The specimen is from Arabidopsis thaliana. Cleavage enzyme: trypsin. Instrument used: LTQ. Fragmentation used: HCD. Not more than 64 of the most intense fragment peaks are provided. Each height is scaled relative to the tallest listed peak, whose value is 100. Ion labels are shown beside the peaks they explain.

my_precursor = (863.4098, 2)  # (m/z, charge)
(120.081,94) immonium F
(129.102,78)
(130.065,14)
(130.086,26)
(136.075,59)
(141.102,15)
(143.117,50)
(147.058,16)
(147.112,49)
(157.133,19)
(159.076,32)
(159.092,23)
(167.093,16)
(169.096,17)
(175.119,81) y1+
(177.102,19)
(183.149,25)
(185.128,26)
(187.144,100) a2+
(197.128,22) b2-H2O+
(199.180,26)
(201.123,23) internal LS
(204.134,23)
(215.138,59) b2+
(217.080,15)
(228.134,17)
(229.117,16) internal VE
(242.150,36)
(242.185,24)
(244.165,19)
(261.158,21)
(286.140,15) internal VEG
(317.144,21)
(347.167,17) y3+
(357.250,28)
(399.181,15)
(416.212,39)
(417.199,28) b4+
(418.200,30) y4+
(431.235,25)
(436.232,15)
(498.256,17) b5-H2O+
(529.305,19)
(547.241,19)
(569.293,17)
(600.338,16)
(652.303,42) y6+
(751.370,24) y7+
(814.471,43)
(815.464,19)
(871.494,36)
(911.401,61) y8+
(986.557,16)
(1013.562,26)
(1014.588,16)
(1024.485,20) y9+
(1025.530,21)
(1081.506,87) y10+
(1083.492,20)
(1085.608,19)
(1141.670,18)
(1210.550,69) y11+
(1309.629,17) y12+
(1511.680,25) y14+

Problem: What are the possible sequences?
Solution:
- TLSDVEGLC[+57.0215]VSFAGDR (confident, 99%)

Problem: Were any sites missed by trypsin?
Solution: There are none.

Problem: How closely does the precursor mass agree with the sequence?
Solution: The m/z calculates to 863.4093, so the error is +0.6 ppm.

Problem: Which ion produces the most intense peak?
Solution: The peak at m/z 187.144 belongs to a2+, i.e. the first 2 residues (TL), charge 1+, minus CO.